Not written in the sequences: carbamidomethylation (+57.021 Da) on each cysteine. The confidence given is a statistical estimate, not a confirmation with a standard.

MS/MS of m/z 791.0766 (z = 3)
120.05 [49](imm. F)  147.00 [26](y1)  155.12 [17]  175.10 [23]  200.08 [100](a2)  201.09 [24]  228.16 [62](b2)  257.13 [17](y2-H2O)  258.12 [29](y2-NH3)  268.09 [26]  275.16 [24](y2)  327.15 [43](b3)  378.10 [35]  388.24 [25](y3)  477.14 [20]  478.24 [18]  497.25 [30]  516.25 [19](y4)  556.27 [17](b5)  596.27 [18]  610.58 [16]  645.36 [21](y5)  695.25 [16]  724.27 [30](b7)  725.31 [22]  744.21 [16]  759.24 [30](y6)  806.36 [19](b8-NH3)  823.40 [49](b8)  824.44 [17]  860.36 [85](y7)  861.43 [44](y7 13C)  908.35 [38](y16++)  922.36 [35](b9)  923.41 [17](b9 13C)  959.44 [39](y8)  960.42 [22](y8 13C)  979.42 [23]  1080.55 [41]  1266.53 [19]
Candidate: NIVNDPAVVFDDIVTNEQIQK
P(correct): 99%
Modifications: none; Molecular formula: C104H167N27O36; Monoisotopic mass: 2370.2067 Da; Precursor mass error: +0.5 ppm; Share of listed intensity explained: 69%; Neutral mass: 2370.208 Da; Residues whose order the peaks leave open: N1-I2, N4-D5, P6-A7, F10-I13

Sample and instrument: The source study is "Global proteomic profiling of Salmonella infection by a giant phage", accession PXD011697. The biological source of the sample is Salmonella phage SPN3US. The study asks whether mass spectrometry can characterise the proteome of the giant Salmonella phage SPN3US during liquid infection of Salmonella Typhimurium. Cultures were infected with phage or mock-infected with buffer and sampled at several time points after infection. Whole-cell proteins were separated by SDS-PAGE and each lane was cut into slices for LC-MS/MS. Experimental condition: material: cells; medium: M9CA medium with glucose. Protease: trypsin. The mass spectrometer was Orbitrap Fusion Lumos. Low-resolution MS/MS; allow 0.5 m/z on fragment masses.